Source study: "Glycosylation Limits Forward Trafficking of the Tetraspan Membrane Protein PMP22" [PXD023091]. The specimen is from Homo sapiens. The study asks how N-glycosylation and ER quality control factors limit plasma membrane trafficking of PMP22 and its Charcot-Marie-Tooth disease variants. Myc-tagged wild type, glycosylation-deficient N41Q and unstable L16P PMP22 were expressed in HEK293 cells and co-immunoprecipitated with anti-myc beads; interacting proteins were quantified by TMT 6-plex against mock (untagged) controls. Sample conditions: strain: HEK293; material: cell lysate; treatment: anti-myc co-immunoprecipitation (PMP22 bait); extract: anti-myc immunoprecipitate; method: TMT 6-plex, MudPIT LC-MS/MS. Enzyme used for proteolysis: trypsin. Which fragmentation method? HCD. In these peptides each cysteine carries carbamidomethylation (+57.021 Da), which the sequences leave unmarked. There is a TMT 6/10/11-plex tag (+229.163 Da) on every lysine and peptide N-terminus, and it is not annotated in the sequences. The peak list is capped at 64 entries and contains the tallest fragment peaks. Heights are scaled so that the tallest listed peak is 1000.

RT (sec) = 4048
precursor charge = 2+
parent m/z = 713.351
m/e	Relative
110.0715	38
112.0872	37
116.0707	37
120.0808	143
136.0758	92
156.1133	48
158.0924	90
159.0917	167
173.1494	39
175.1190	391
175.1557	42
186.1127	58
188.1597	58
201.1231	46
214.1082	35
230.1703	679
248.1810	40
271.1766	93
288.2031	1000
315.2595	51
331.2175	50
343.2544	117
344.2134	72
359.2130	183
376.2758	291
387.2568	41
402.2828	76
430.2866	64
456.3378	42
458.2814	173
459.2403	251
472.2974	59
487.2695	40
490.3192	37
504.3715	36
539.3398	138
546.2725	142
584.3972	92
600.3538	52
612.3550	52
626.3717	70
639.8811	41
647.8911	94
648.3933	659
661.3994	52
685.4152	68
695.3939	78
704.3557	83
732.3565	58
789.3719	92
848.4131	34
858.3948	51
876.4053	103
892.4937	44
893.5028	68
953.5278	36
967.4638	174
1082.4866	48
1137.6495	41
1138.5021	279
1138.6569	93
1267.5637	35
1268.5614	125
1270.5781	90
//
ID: NDSWGSFDLR 99%
PTMs: only the fixed ones; Calculated monoisotopic mass: 1424.6887 Da; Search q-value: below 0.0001; Source protein: FMR1-interacting protein NUFIP2 (NUFIP2, Q7Z417); Residues: 650-659; Taxon: Homo sapiens; Order taken from the database: F7-D8
Identified fragments: y2 = 288.2031, intact tag = 230.1703, y1 = 175.1190, b8 = 1138.5021, b2 = 459.2403, y8 = 967.4638, imm(W) = 159.0917, imm(F) = 120.0808, b3 = 546.2725, b6 = 876.4053, y2-NH3 = 271.1766, b5 = 789.3719, y1-NH3 = 158.0924, a4 = 704.3557, b1 = 344.2134, b4 = 732.3565, b6-H2O = 858.3948, y9 = 1082.4866, imm(R-NH3) = 112.0872, a6 = 848.4131